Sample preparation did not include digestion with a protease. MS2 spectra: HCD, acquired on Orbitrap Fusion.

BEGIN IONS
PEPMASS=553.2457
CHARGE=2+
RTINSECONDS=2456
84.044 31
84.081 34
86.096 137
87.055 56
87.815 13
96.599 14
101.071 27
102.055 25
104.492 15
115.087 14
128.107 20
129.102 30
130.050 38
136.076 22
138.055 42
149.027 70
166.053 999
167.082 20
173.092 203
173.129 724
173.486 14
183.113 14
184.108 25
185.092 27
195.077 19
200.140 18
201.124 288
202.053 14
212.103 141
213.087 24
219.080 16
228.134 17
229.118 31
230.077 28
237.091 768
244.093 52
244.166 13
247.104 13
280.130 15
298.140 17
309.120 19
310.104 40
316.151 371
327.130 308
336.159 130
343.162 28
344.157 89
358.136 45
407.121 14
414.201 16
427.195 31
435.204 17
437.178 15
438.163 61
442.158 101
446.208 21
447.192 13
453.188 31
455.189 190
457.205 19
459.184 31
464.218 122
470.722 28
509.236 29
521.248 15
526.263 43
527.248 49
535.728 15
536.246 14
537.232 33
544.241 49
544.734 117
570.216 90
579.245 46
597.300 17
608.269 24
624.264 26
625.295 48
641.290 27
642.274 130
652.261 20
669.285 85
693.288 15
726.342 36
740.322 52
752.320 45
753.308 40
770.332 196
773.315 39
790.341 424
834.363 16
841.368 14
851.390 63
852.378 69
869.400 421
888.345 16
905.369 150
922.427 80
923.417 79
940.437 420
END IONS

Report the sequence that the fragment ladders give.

The precursor at m/z 553.2457, charge 2+, has a neutral mass of 1104.477 Da.

y ladder (C-terminus first), start = water + proton (19.018):
y1 166.053: +147.035 = M(+15.99)
y2 237.091: +71.038 = A
y3 336.159: +99.068 = V
y4 464.218: +128.059 = Q
y5 579.245: +115.027 = D
y6 693.288: +114.043 = N
y7 790.341: +97.053 = P
y8 905.369: +115.028 = D
Last y -> MH+ (whole peptide): 200.12 = tentatively L/I + S, or T + V, order unknown

b fragments, read from the N-terminus, starting with one proton (1.007):
b2 201.124: +200.117 = tentatively L/I + S, or T + V, order unknown
b3 316.151: +115.027 = D
b5 527.248: +211.097 = tentatively N + P, order unknown
b6 642.274: +115.026 = D
b7 770.332: +128.058 = Q
b8 869.400: +99.068 = V
b9 940.437: +71.037 = A
Taking water and the last b ion from MH+ leaves 147.04 = M(+15.99)

What the steps support is [gap 200.117]DPNDQVAM[+15.9949]; they leave the rest open.

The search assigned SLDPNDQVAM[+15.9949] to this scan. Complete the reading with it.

200.117 Da is SL, whose residues add up to 200.116.
The whole peptide comes to 1104.476 Da, against 1104.477 measured.

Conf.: 0.99
Labelled peaks: 84.04 immonium Q-NH3, 86.10 immonium L/I, 87.06 immonium N, 101.07 immonium Q, 102.06 y1-CH4SO, 166.05 y1, 173.09 y2-CH4SO, 173.13 a2, 183.11 b2-H2O, 184.11 int(PN-CO), 185.09 int(DP-CO), 200.14 int(QV-CO), 201.12 b2, 212.10 int(PN), 213.09 int(DP), 219.08 y2-H2O, 228.13 int(QV), 229.12 int(LD), 230.08 int(ND), 237.09 y2, 244.09 int(DQ), 298.14 b3-H2O, 316.15 b3, 327.13 int(DPN), 336.16 y3, 343.16 int(DQV), 358.14 int(NDQ), 414.20 int(DQVA), 442.16 int(DPND), 446.21 y4-H2O, 447.19 y4-NH3, 455.19 int(PNDQ), 457.21 int(NDQV), 464.22 y4, 509.24 b5-H2O, 521.25 p-CH4SO 2+, 527.25 b5, 544.24 p-H2O 2+, 544.73 p-NH3 2+, 579.25 y5, 624.26 b6-H2O, 625.30 int(PNDQVA), 642.27 b6, 693.29 y6, 726.34 y7-CH4SO, 752.32 b7-H2O, 753.31 b7-NH3, 770.33 b7, 773.32 y7-NH3, 790.34 y7, 841.37 y8-CH4SO, 851.39 b8-H2O, 852.38 b8-NH3, 869.40 b8, 888.35 y8-NH3, 905.37 y8, 922.43 b9-H2O, 923.42 b9-NH3, 940.44 b9